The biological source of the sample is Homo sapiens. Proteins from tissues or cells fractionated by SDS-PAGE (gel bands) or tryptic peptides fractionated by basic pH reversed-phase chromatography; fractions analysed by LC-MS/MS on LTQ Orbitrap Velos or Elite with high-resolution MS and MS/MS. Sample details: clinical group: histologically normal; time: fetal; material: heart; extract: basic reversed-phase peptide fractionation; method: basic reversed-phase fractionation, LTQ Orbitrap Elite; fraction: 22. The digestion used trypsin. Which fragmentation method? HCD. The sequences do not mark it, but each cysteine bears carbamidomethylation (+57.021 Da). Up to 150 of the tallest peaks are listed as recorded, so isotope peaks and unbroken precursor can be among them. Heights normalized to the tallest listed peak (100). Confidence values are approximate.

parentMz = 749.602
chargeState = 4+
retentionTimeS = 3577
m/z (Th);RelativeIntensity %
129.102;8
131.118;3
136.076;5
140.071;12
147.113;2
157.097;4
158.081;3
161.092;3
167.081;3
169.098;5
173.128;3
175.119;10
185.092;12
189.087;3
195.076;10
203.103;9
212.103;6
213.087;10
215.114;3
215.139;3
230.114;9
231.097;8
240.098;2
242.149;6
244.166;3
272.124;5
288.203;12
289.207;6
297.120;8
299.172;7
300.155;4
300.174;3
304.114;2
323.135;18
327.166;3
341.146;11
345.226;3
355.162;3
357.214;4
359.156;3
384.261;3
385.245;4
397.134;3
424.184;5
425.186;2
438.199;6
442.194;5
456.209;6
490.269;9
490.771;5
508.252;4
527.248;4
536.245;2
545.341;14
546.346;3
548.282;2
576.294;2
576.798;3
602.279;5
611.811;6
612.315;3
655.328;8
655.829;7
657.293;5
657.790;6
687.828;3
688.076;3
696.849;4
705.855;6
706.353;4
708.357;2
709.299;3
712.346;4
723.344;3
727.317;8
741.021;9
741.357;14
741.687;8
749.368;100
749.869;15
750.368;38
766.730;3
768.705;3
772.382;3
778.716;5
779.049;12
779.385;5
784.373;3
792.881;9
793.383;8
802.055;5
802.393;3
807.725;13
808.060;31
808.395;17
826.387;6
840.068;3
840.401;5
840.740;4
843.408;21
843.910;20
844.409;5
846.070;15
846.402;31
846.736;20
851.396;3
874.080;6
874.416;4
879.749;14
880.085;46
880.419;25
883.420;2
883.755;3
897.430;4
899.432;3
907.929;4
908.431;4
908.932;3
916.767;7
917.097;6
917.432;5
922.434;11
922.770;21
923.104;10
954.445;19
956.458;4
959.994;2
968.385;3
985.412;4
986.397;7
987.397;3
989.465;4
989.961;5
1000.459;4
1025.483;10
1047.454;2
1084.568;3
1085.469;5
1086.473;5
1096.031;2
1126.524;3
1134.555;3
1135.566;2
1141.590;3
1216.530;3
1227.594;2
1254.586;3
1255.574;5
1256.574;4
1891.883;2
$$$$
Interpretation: ETQTDSISRYETSSTSAGDRYDSLLGR
Confidence: near certain, 99%
Elemental formula: C122H195N37O51
Share of listed intensity explained: 42%
Bond coverage: 18 of 26
Neutral mass: 2994.379 Da
Peak identities:
136.076 imm. Y
175.119 y1
203.103 a2
213.087 b2-H2O
215.114 y2-NH3
231.097 b2
304.114 int TDS
341.146 b3-H2O
345.226 y3
359.156 b3
442.194 b4-H2O
490.269 y8^2+
490.771 y8^2+ iso1
536.245 int SRYE
545.341 y5
546.346 y5 iso1
576.294 y10^2+
576.798 y10^2+ iso1
611.811 y11^2+
612.315 y11^2+ iso1
655.328 y12^2+
655.829 y12^2+ iso1
696.849 y13-H2O^2+
705.855 y13^2+
706.353 y13^2+ iso1
741.021 y20^3+
741.357 y20^3+ iso1
741.687 y20^3+ iso2
778.716 y21^3+
779.049 y21^3+ iso1
779.385 y21^3+ iso2
784.373 y15-NH3^2+
792.881 y15^2+
793.383 y15^2+ iso1
807.725 y22^3+
808.060 y22^3+ iso1
808.395 y22^3+ iso2
843.408 y16^2+
843.910 y16^2+ iso1
844.409 y16^2+ iso2
846.070 y23^3+
846.402 y23^3+ iso1
846.736 y23^3+ iso2
879.749 y24^3+
907.929 y17^2+
908.431 y17^2+ iso1
908.932 y17^2+ iso2
922.434 y25^3+
922.770 y25^3+ iso1
923.104 y25^3+ iso2
989.465 y18^2+
989.961 y18^2+ iso1
1134.555 y10-NH3
1135.566 y10-NH3 iso1